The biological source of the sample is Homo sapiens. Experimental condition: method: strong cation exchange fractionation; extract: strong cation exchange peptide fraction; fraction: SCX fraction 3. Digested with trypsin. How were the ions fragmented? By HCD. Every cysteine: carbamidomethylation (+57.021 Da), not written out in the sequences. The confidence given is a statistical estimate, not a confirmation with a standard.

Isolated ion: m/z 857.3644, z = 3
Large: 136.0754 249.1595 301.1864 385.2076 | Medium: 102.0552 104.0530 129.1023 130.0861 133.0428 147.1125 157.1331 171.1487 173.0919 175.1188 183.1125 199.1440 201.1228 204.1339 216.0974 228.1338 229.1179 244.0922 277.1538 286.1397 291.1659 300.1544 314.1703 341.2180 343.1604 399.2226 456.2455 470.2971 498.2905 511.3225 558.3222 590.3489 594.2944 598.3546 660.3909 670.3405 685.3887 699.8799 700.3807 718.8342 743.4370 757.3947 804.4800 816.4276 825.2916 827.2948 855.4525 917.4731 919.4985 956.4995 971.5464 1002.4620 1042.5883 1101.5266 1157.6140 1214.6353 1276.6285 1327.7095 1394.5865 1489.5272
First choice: LDSSEMDHSENEDYTMSSPLPGK isolated at M+1, very likely
Modifications: none
Molecular formula: C105H161N27O44S2
Calculated mass: 2568.0632 Da
Share of listed intensity explained: 43%
Cleavages seen: 10 of 22
From protein: Sister chromatid cohesion protein PDS5 homolog B (PDS5B, Q9NTI5)
Organism: Homo sapiens
Residues whose order the peaks leave open: L1-D2, S3-D13, P19-L20
Peaks accounted for: 147.1125 -> y1 | 204.1339 -> y2 | 301.1864 -> y3 | 511.3225 -> y5 | 598.3546 -> y6 | 685.3887 -> y7 | 816.4276 -> y8 | 917.4731 -> y9 | 229.1179 -> b2 | 1489.5272 -> b13 | 129.1023 -> y1-18 | 130.0861 -> y1-17 | 291.1659 -> y6-17(2+) | 201.1228 -> a2 | 385.2076 -> internal-SSPL | 102.0552 -> Imm-E | 104.0530 -> Imm-M | 136.0754 -> Imm-Y